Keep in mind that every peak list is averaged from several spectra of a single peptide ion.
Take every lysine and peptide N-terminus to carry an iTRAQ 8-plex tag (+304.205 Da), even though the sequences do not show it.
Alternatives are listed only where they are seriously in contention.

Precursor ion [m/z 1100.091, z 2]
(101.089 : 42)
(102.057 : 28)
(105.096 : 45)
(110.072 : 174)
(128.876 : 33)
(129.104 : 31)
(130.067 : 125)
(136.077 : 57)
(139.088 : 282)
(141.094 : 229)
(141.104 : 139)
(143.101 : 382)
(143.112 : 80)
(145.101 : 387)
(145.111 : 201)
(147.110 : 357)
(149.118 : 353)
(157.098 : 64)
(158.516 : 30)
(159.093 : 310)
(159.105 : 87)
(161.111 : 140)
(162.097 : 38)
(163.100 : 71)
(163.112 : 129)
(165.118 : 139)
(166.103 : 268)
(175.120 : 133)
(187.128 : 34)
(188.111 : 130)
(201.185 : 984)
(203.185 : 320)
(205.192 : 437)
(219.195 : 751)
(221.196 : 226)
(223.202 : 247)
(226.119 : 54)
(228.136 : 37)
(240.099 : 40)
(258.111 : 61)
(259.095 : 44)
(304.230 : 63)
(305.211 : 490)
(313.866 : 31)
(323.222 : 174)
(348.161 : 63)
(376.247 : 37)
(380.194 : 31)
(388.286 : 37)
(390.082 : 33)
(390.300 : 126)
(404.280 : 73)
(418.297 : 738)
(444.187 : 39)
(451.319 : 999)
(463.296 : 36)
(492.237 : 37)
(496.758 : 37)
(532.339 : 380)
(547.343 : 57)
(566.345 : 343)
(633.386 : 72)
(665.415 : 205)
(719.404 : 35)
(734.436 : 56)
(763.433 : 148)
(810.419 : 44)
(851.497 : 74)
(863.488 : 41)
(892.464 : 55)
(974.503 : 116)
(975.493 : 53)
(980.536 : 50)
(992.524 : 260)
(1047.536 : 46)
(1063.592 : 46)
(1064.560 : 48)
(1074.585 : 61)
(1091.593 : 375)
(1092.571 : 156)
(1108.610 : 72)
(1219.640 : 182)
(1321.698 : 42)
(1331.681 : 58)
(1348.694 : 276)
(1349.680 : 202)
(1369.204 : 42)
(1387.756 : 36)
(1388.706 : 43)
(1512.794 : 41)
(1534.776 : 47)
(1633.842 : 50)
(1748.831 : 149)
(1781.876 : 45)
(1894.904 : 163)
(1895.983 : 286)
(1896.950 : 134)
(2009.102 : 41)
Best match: LNTEETVQEWVDK, confident
Modifications: only the fixed ones; Chemical formula: C83[13C]14H155N23[15N]2O32; Theoretical neutral mass: 2198.1680 Da; Explained intensity: 37%; Bonds covered: 10 of 12; Organism: Escherichia coli; Order taken from the database: E4-T6
Marked peaks:
immonium E 102.057
immonium W 159.093
cleaved tag 305.211
a1 390.300
b1 418.297
int QEW 444.187
y1 451.319
b2 532.339
y2 566.345
b3 633.386
y3 665.415
y4 851.497
b6-H2O 974.503
b6-NH3 975.493
y5 980.536
b6 992.524
a7 1063.592
b7 1091.593
y6 1108.610
b8 1219.640
b9-NH3 1331.681
b9 1348.694
b9 iso1 1349.680
b10 1534.776
b11 1633.842
y12 1781.876

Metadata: Biological source: Escherichia coli. For these spectra the fragmentation method was HCD.